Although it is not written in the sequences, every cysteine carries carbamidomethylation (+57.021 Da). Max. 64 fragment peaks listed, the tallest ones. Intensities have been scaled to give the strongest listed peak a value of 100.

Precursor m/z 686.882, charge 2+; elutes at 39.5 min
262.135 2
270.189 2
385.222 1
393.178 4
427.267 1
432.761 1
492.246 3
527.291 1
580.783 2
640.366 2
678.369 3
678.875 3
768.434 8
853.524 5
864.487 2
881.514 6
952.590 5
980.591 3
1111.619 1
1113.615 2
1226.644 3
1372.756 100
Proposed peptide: IREQLQIVMDK [confident]
Modified residues: none; Theoretical neutral mass: 1371.7544 Da; Share of listed intensity explained: 96%; Cleavages seen: 8 of 10; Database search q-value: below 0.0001; Order taken from the database: I1-R2, E3-Q4
Interpreted peaks: 262.135 y2, 393.178 y3, 492.246 y4, 270.189 b2, 527.291 b4, 640.366 b5, 768.434 b6, 881.514 b7, 980.591 b8, 1111.619 b9, 1226.644 b10, 864.487 b7-NH3, 853.524 a7, 952.590 a8, 678.369 precursor-NH3++, 1372.756 precursor, 678.875 precursor-NH3++ isotope

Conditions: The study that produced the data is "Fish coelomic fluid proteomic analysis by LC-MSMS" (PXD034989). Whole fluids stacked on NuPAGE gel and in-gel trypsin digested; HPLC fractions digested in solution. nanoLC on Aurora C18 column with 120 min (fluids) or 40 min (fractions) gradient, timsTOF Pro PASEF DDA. Protein cleavage by trypsin. Which instrument? timsTOF Pro.